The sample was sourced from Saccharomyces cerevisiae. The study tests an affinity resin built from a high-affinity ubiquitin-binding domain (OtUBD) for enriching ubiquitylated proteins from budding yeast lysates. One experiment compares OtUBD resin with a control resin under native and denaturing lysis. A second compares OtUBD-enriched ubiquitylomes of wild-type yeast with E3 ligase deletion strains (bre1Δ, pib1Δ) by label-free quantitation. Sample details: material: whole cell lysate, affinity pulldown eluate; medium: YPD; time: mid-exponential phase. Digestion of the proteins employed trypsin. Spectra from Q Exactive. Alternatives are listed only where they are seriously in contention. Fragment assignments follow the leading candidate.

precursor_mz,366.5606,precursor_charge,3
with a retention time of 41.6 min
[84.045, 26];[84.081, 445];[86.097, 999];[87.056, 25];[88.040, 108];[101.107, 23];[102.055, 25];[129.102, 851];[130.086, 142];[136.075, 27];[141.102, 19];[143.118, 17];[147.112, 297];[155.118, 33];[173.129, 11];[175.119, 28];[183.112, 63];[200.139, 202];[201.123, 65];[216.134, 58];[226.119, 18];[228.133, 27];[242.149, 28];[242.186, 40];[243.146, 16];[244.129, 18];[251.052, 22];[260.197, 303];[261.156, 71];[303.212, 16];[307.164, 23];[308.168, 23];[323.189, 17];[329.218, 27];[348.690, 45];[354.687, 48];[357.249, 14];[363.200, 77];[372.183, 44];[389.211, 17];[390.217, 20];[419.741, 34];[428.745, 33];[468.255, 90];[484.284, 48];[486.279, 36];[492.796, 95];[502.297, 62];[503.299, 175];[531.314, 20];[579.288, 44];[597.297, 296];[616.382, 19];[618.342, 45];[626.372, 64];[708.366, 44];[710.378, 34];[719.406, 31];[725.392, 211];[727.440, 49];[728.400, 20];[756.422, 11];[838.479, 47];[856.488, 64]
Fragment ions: 147.112 y1; 260.197 y2; 727.440 y6; 856.488 y7; 428.745 y7(2+); 492.796 y8(2+); 242.186 b2; 838.479 b7; 419.741 b7(2+); 129.102 y1-H2O; 130.086 y1-NH3; 484.284 y8-NH3(2+); 468.255 VRPD internal; 84.045 Imm-E-H2O; 84.081 Imm-K-NH3; 86.097 Imm-L/I; 88.040 Imm-D; 101.107 Imm-K; 102.055 Imm-E
Candidate sequences:
1. IKEVRPDIK: firm
Calculated monoisotopic mass: 1096.6604 Da; Error: -0.4 ppm; Bonds covered: 5 of 8; Neutral mass: 1096.660 Da